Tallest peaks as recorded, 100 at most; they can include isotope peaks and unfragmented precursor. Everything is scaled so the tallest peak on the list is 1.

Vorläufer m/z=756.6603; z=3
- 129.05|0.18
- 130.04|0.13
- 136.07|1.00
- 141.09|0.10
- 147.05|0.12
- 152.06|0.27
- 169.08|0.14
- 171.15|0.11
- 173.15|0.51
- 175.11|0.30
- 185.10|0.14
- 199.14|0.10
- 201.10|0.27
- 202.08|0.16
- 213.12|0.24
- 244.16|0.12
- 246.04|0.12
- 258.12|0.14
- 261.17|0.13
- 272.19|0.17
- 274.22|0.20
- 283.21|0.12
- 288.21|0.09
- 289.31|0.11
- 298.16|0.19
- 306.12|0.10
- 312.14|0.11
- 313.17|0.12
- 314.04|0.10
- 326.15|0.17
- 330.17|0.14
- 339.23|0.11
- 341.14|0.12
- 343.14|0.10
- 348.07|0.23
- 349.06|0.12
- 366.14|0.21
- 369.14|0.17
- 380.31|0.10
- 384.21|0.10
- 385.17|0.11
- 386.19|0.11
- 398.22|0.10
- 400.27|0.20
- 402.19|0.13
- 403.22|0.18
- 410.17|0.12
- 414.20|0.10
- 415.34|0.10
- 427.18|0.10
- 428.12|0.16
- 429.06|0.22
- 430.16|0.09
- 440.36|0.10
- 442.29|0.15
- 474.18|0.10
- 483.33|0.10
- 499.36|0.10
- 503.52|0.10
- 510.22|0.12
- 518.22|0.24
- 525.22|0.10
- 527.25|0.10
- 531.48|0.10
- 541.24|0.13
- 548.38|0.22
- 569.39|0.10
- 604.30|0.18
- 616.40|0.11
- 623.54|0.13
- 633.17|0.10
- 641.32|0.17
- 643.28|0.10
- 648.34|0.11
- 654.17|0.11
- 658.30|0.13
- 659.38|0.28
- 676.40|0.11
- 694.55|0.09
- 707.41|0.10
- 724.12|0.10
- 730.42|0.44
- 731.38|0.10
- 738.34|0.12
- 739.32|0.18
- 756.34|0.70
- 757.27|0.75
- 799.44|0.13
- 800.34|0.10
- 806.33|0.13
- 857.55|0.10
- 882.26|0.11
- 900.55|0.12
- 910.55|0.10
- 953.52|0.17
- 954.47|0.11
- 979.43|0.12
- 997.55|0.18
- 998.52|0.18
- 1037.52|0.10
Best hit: SLSNSNPDISGTPTS(+79.97)PDDEVR
Probability correct: 90%
Alternatives: none found
Modified residues: phosphorylation on S15 | Molecular formula: C88H143N26O42P | Calculated monoisotopic mass: 2266.9591 Da | Explained intensity: 16% | Bond coverage: 8 of 20 | Protein match: Dedicator of cytokinesis protein 7 (Dock7, Q8R1A4) | Residues: 896-916 | Precursor neutral mass: 2266.959 Da
Matched peaks: a2 (173.15); y1 (175.11); b2 (201.10); y2 (274.22); b3 (288.21); b4-H2O (384.21); b4-NH3 or y3-H2O (385.17); b4 (402.19); y3 (403.22); y4 (518.22); y6 (730.42); y6+i (731.38)

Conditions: The sample is from Mus musculus. Which instrument? Orbitrap Fusion Lumos. Fragment masses are of low resolution, good to about 0.5 m/z.